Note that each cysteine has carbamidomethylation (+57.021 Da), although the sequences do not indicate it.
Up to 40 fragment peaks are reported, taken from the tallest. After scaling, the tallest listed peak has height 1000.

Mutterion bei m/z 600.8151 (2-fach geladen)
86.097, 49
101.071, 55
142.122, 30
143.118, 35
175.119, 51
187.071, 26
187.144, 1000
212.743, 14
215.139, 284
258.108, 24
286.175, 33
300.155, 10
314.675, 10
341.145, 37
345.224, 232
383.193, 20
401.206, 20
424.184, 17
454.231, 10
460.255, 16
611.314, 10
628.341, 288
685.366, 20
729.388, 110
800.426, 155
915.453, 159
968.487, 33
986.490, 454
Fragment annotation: 86.097 (Imm-L/I), 175.119 (y1), 187.071 (internal-AD), 187.144 (a2), 215.139 (b2), 258.108 (internal-ADA), 286.175 (b3), 300.155 (internal-IAD), 314.675 (y6(2+)), 341.145 (internal-PADG), 345.224 (y3), 383.193 (b4-18), 401.206 (b4), 454.231 (b5-18), 460.255 (y4), 611.314 (y6-17), 628.341 (y6), 729.388 (y7), 800.426 (y8), 915.453 (y9), 968.487 (y10-18), 986.490 (y10)
Suggested sequence: TIADATPADGIR
Confidence: near certain, 99%
Alternative assignments: -
Mods: none
Mass error: +0.9 ppm
Intensity explained: 95%
Cleavages seen: 8 of 11
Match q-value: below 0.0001
Source protein: NAD-dependent succinate-semialdehyde dehydrogenase (NMQ05_14295, A0ACD4B3R4)
Residues: 45-56

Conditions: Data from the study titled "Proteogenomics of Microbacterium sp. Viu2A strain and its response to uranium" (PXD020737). Organism of origin: Microbacterium sp. Recorded for this sample: strain: Viu2A. Peptides were generated by digestion with trypsin. For these measurements the instrument was Q Exactive HF.